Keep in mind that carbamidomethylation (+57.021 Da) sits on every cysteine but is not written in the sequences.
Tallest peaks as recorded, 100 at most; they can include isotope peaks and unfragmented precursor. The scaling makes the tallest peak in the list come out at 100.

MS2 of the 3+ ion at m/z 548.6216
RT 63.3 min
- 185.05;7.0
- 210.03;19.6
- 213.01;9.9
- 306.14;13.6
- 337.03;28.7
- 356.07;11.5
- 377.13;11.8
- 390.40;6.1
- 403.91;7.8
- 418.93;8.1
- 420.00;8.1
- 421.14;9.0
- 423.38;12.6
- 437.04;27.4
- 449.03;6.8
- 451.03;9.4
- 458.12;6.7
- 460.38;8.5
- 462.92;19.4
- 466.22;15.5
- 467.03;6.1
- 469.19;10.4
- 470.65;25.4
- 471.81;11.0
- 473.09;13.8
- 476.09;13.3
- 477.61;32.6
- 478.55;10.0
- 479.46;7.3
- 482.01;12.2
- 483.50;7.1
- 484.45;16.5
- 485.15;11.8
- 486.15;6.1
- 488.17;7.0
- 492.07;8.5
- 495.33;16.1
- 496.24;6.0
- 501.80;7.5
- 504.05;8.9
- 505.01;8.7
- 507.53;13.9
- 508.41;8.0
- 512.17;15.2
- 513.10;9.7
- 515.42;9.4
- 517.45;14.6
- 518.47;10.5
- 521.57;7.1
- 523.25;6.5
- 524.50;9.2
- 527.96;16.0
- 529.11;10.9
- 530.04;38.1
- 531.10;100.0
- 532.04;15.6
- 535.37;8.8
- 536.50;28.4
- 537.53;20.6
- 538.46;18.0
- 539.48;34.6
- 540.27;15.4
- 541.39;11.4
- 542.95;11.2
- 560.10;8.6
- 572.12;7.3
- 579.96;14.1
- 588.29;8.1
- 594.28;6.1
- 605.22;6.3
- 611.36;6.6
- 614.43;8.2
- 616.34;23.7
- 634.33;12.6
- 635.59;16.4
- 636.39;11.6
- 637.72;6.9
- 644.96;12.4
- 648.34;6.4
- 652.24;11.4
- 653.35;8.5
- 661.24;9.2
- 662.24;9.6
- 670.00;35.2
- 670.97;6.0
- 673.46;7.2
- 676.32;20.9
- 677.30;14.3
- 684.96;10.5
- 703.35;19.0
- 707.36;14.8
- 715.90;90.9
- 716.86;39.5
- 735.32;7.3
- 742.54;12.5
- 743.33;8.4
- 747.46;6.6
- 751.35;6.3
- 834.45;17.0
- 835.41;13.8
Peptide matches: {"AANVLAAANTAAEVAMR": "high"}
PTMs: none; Precursor neutral mass: 1642.843 Da; Order taken from the database: N3-V4, N9-T10, E13-V14, M16-R17
Ions assigned:
306.14	y2
356.07	b4
377.13	y3
469.19	b5
482.01	y9^2
517.45	y10^2
523.25	b6-NH3
588.29	y12^2 or y5-NH3
594.28	b7-NH3
605.22	y5
611.36	b7
634.33	b14^2
644.96	y13^2
670.00	b15^2
676.32	y6
747.46	y7
751.35	y15^2

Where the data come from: The proteins were cleaved with trypsin. The technique used to fragment the peptides was CID. Expect fragment mass errors of up to 0.5 m/z.